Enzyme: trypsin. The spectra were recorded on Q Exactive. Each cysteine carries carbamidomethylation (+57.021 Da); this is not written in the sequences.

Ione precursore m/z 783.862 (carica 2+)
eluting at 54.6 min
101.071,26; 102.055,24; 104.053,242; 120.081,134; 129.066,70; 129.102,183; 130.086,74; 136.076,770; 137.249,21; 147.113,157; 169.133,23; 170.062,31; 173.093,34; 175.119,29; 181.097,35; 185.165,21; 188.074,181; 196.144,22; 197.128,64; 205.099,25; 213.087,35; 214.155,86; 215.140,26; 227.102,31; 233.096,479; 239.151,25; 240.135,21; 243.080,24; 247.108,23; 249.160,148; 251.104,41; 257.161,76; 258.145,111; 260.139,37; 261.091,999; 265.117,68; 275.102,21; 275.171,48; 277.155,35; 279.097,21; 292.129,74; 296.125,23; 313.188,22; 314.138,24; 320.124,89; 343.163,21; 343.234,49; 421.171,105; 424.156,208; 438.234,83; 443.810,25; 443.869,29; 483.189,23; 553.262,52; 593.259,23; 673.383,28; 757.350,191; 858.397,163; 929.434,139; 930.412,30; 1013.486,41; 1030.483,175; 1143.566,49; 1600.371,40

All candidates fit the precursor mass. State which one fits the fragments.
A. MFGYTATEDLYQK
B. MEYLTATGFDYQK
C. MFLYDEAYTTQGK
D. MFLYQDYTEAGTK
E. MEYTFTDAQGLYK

B, MEYLTATGFDYQK.

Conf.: 99%
Ions assigned: 261.09: b(2), 136.08: immonium Y, 233.10: a(2), 104.05: immonium M, 424.16: b(3), 757.35: y(6), 129.10: y(1)-H2O, 1030.48: y(9), 858.40: y(7), 147.11: y(1), 249.16: internal-YL-CO, 929.43: y(8), 120.08: immonium F, 258.15: y(2)-NH3, 421.17: internal-TGFD, 320.12: internal-GFD, 438.23: y(3), 257.16: y(2)-H2O, 130.09: y(1)-NH3, 292.13: internal-YQ, 197.13: internal-LT-H2O, 553.26: y(4), 1143.57: y(10), 275.17: y(2), 251.10: internal-DY-CO, 277.16: internal-YL, 173.09: internal-TA, 101.07: immonium Q, 215.14: internal-LT, 205.10: internal-GF, 243.08: b(2)-H2O, 102.06: immonium E, 483.19: internal-GFDY, 279.10: internal-DY